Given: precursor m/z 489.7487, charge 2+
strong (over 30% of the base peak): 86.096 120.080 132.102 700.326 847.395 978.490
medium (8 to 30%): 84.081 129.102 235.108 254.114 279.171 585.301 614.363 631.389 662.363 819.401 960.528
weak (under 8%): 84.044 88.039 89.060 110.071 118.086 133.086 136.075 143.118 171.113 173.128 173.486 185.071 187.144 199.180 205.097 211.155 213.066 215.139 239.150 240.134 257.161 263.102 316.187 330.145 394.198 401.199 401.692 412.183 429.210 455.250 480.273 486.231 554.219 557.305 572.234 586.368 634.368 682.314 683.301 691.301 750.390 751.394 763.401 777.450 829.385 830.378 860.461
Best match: KQGDGVDFL [secure]
Modifications: none; Calculated monoisotopic mass: 977.4818 Da; Backbone bonds with an ion: 6 of 8; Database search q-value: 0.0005; From protein: Ubiquitin carboxyl-terminal hydrolase 39 (USP39, Q53GS9); Observed mass: 977.483 Da
What each peak is:
84.044 Imm-Q-NH3
84.081 Imm-K-NH3
86.096 Imm-L/I
88.039 Imm-D
120.080 Imm-F
132.102 y1+
235.108 b5-NH3++
239.150 b2-H2O+
240.134 b2-NH3+
257.161 b2+
263.102 int(DF)
279.171 y2+
394.198 y3+
412.183 b4-NH3+
429.210 b4+
486.231 b5+
557.305 a6+
585.301 b6+
682.314 b7-H2O+
683.301 b7-NH3+
700.326 b7+
819.401 a8+
829.385 b8-H2O+
847.395 b8+
978.490 parent+

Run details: The sample under study is from Homo sapiens. Protease: none. Acquisition was done on Orbitrap Fusion.